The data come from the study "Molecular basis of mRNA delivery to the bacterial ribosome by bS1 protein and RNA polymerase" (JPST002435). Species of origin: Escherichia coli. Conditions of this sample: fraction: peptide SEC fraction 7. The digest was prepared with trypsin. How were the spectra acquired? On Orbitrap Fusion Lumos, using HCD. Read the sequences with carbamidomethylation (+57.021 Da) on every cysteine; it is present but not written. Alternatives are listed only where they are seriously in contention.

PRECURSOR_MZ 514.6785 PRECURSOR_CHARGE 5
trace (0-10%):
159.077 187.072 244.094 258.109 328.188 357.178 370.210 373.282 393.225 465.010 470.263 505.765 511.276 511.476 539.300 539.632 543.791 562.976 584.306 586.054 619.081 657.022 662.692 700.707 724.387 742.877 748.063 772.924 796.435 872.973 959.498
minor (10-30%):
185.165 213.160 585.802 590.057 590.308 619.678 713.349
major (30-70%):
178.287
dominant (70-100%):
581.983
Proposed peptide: VIDAANELGAAHVHLVYGHGGDLLK
Match confidence: 99%
Modifications: none; Molecular formula: C115H181N33O34; Theoretical neutral mass: 2568.3449 Da; Mass error: +4.4 ppm; Explained intensity: 67%; Bond coverage: 14 of 24; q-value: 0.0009; Species: Escherichia coli; Neutral mass: 2568.356 Da; Peptide ends: one end was not made by the enzyme
Peaks accounted for:
159.077: internal DA-CO
185.165: a2
187.072: internal DA
213.160: b2
244.094: internal NE
258.109: internal DAA
328.188: b3
357.178: internal NEL
370.210: y7^2+
373.282: y3
470.263: b5
511.276: parent-NH3^5+
511.476: parent-NH3^5+ M+1
539.300: y15^3+
539.632: y15^3+ M+1
562.976: y16^3+
581.983: y17^3+
584.306: b6
619.678: y18^3+
662.692: y19^3+
700.707: y20^3+
713.349: b7
724.387: y21^3+
748.063: y22^3+
772.924: y14^2+
796.435: y8
959.498: y9